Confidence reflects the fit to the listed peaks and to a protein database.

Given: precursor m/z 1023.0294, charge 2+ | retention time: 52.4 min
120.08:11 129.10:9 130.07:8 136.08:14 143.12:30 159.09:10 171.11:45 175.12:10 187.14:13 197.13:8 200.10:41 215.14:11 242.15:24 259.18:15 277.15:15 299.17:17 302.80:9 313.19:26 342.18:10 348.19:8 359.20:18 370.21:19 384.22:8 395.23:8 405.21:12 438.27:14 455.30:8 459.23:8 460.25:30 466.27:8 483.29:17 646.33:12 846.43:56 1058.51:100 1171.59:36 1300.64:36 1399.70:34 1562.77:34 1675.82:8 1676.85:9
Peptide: AVAQLYVELPDSLGETPSR
Reliability: 0.99
Modified residues: none
Calculated monoisotopic mass: 2044.0477 Da
Share of listed intensity explained: 79%
Bonds covered: 12 of 18
Observed mass: 2044.044 Da
Residues the ladder does not order: A1-V2, P10-D11, S12-E15, P17-S18
Fragment ions: y(10) = 1058.51, y(8) = 846.43, b(2) = 171.11, int AQ = 200.10, y(12) = 1300.64, y(11) = 1171.59, y(14) = 1562.77, y(13) = 1399.70, y(4) = 460.25, a(2) = 143.12, int AQL = 313.19, b(3) = 242.15, b(4) = 370.21, y(3) = 359.20, b(5) = 483.29, int VAQ = 299.17, int LY = 277.15, Imm-Y = 136.08, int QLY = 405.21, y(1) = 175.12, y(3)-NH3 = 342.18, b(5)-NH3 = 466.27, a(5) = 455.30

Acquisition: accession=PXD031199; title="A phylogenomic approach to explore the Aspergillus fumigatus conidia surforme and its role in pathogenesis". Conditions of this sample: material: conidial surface peptides (trypsin shaving); medium: potato dextrose agar. Protease: trypsin. For these measurements the instrument was Q Exactive HF.